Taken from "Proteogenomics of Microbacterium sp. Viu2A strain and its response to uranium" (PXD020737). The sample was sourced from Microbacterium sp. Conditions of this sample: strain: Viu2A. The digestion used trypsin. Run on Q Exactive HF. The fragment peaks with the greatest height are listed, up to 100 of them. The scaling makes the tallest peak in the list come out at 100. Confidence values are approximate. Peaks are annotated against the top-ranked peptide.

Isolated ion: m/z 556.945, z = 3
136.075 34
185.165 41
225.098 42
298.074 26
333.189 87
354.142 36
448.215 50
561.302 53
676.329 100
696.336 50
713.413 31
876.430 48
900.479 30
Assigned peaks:
  333.189 y3+ +GTR
  448.215 y4+ +N(deam)
  561.302 y5+ +I
  676.329 y6+ +D
  225.098 b2+ +SH
  354.142 b3+ +E
  696.336 b7+
Hits:
- SHEIAGTPTVDIN(deam)GTR | 99%
Mods: deamidation on N13
Elemental formula: C69H113N21O27
Share of listed intensity explained: 67%
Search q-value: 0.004
Measured neutral mass: 1667.813 Da
Order taken from the database: S1-H2, I4-T7, P8-V10, G14-R16